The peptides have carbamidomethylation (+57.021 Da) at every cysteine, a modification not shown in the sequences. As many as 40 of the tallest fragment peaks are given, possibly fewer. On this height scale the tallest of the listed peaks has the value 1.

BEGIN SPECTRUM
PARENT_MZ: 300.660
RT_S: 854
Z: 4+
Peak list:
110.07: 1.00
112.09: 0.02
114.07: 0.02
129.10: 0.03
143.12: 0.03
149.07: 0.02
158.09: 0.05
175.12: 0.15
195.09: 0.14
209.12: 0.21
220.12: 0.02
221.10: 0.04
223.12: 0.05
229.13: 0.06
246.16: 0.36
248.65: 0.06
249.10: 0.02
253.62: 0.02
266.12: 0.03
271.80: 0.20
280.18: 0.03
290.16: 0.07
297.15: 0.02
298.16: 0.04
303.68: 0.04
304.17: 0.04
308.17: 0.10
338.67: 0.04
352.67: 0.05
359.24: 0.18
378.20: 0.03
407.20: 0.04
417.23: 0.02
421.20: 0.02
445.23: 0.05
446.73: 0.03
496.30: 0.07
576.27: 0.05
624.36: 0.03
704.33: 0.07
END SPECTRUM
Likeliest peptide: HGIHMQHIAR - 99%
Mods: none; Formula: C51H82N20O12S; Monoisotopic mass: 1198.6142 Da; Bonds covered: 8 of 9; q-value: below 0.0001; From protein: Low molecular weight phosphotyrosine protein phosphatase (Acp1, Q9D358); Protein's organism: Mus musculus; Order not fixed by the main ion series: H1-G2
Peak annotations:
* 175.12 = y(1)+
* 246.16 = y(2)+
* 359.24 = y(3)+
* 496.30 = y(4)+
* 248.65 = y(4)++
* 624.36 = y(5)+
* 378.20 = y(6)++
* 446.73 = y(7)++
* 298.16 = y(7)+++
* 195.09 = b(2)+
* 308.17 = b(3)+
* 445.23 = b(4)+
* 223.12 = b(4)++
* 576.27 = b(5)+
* 704.33 = b(6)+
* 352.67 = b(6)++
* 421.20 = b(7)++
* 158.09 = y(1)-NH3+
* 229.13 = y(2)-NH3+
* 304.17 = y(5)-NH3++
* 290.16 = b(3)-H2O+
* 280.18 = a(3)+
* 417.23 = a(4)+
* 266.12 = int(QH)
* 110.07 = imm(H)
* 112.09 = imm(R-NH3)

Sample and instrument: The study covers Homo sapiens and Mus musculus. The sample: strain: C57BL/6; material: cerebellum; genotype: wild type; extract: whole tissue lysate (8 M urea); method: Orbitrap Exploris 480. The protease here was trypsin. The technique used to fragment the peptides was HCD.